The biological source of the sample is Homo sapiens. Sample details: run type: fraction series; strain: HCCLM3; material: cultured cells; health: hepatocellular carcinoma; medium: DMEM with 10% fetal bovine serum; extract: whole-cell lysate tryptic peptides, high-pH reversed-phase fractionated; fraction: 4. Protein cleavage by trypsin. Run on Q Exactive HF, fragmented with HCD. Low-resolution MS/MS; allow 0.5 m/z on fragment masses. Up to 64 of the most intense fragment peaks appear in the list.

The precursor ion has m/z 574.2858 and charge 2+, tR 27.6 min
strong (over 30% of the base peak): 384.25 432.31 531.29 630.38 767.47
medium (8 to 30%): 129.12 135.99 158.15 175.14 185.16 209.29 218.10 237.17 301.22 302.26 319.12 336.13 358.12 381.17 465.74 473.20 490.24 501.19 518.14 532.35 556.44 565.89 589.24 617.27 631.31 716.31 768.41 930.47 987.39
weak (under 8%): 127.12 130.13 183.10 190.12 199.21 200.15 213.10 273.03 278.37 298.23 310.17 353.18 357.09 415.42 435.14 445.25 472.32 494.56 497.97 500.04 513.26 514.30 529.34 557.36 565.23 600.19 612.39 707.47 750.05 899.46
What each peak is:
- 175.14: y(1)
- 319.12: y(3)
- 432.31: y(4)
- 531.29: y(5)
- 630.38: y(6)
- 767.47: y(7)
- 384.25: y(7)^2
- 930.47: y(8)
- 465.74: y(8)^2
- 218.10: b(2)
- 381.17: b(3)
- 518.14: b(4)
- 617.27: b(5)
- 716.31: b(6)
- 158.15: y(1)-NH3
- 301.22: y(3)-H2O
- 302.26: y(3)-NH3
- 513.26: y(5)-H2O
- 514.30: y(5)-NH3
- 612.39: y(6)-H2O
- 501.19: b(4)-NH3
- 190.12: a(2)
- 353.18: a(3)
- 490.24: a(4)
- 589.24: a(5)
- 135.99: imm Y
- 532.35: y(5)+i
- 631.31: y(6)+i
- 768.41: y(7)+i
Candidates, best first: {"C[Carbamidomethyl]GYHVVIGSR": "99%"}
Molecular formula: C49H78N16O14S; Theoretical neutral mass: 1146.5604 Da; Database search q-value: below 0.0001; Protein match: Metalloreductase STEAP2 (STEAP2, Q8NFT2); Residues: 52-61; Species: Homo sapiens; Precursor neutral mass: 1146.557 Da; Order not shown by the fragments: C1-G2, G8-S9